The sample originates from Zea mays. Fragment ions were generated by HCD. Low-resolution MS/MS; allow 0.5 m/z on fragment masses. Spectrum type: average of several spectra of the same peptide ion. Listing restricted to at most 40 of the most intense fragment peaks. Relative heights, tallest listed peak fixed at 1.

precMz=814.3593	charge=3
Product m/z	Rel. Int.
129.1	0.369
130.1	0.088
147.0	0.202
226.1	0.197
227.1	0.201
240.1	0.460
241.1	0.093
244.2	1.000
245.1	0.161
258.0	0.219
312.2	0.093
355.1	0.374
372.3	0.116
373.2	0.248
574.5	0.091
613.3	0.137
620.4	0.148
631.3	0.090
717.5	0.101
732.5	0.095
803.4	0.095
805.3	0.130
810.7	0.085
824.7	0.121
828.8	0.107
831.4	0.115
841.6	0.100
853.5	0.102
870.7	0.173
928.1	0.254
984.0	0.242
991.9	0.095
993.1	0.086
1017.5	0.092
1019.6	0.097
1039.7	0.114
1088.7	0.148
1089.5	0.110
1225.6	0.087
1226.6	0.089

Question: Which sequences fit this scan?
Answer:
#1 SQDQENGGTNGQHAADVMEVEPK, probability 99%

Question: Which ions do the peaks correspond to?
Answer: y1-H2O at 129.1, y1 at 147.0, y2-H2O at 226.1, y2-NH3 at 227.1, y2 at 244.2, y3-H2O at 355.1, y3 at 373.2, y11 2+ at 613.3, y7 at 831.4, y17 2+ at 870.7, y19 2+ at 991.9, y9 at 1017.5, y10 at 1088.7, y10 iso1 at 1089.5, y11 at 1225.6

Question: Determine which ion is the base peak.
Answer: m/z 244.2: y2, the last 2 residues (PK), charge 1+.

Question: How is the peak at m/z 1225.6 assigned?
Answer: At m/z 1225.6: y11, corresponding to the last 11 residues (HAADVMEVEPK), charge 1+.